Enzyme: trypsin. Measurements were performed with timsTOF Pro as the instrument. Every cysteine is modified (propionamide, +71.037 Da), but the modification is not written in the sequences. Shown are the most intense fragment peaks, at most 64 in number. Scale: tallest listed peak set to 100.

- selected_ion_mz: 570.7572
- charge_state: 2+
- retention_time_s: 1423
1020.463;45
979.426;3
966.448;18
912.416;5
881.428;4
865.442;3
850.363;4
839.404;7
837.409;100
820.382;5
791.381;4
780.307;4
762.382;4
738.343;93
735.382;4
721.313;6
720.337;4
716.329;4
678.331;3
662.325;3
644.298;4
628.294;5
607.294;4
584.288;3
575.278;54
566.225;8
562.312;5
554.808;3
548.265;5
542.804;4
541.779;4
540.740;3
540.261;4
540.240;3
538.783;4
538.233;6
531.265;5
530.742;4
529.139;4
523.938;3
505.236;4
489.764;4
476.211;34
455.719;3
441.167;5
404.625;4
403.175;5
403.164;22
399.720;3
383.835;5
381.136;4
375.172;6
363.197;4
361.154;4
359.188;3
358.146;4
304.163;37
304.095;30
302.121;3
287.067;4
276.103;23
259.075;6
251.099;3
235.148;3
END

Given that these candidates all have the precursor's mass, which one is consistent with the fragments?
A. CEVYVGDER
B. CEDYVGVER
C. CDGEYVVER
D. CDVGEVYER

Answer: A
Matched fragment ions of the b and y series: 9 for A, 4 for B, 2 for C and 2 for D.

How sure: very high
Annotation:
a2	276.10
b2	304.10
y2	304.16
a3	375.17
b3	403.16
y4	476.21
a4	538.23
b4	566.23
y5	575.28
y6-18	720.34
y6-17	721.31
y6	738.34
y7-17	820.38
y7	837.41
y8	966.45